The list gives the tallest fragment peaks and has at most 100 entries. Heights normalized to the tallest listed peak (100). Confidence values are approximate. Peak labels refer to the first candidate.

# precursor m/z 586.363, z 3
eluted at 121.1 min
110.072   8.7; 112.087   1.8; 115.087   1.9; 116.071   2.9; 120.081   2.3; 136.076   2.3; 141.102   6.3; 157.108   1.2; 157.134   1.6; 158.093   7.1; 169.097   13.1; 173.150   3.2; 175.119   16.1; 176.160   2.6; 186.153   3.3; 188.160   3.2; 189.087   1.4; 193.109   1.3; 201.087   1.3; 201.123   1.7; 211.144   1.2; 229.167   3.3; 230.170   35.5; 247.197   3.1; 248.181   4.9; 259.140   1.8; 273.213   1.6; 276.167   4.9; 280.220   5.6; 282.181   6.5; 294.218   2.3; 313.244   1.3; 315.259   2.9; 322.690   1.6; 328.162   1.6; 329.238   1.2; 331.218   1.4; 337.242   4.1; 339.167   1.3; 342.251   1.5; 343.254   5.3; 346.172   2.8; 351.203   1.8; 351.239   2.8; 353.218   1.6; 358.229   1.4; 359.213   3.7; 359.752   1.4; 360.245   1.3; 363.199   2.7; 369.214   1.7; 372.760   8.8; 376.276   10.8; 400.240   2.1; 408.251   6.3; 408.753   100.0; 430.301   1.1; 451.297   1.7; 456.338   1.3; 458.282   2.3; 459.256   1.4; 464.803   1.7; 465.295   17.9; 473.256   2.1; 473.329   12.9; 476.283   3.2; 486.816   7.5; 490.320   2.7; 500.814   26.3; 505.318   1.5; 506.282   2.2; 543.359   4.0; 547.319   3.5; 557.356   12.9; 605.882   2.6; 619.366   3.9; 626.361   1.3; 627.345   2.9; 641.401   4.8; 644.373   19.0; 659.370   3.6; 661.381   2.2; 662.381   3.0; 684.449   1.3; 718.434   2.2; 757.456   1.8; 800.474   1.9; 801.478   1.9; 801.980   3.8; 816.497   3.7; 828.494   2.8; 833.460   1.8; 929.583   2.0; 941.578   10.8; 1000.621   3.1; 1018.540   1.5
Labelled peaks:
175.119: y1 +R
276.167: y2 +T
363.199: y3 +S
476.283: y4 +I
547.319: y5 +A
644.373: y6 +P
322.690: y6^2
757.456: y7 +L
828.494: y8 +A
941.578: y9 +L
294.218: b1^2 +[TMT6plex]-K[TMT6plex]
351.239: b2^2 +N
816.497: b3 +D
408.753: b3^2
929.583: b4 +L
465.295: b4^2
1000.621: b5 +A
500.814: b5^2
557.356: b6^2 +L
605.882: b7^2 +P
641.401: b8^2 +A
157.108: y1-18
158.093: y1-17
259.140: y2-17
346.172: y3-17
459.256: y4-17
626.361: y6-18
627.345: y6-17
684.449: b2-17
400.240: b3-17^2
141.102: internal-PA-28
169.097: internal-PA
189.087: internal-ST
201.123: internal-IS
211.144: internal-LP
282.181: internal-ALP
353.218: internal-ALPA
369.214: internal-PAIS
112.087: imm(R-17)
230.170: intact tag
Proposed sequence: [TMT6plex]-K[TMT6plex]NDLALPAISTR - 99%
PTMs: a TMT 6/10/11-plex tag on the N-terminus and a TMT 6/10/11-plex tag on K1; Monoisotopic mass: 1756.0613 Da; Backbone bonds with an ion: 11 of 11; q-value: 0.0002; Precursor neutral mass: 1756.067 Da; Order taken from the database: none

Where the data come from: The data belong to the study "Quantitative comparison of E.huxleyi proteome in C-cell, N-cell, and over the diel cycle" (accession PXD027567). The material is from Emiliania huxleyi. The proteins had been digested by trypsin. The spectra come from Q Exactive HF, and fragmentation was by HCD.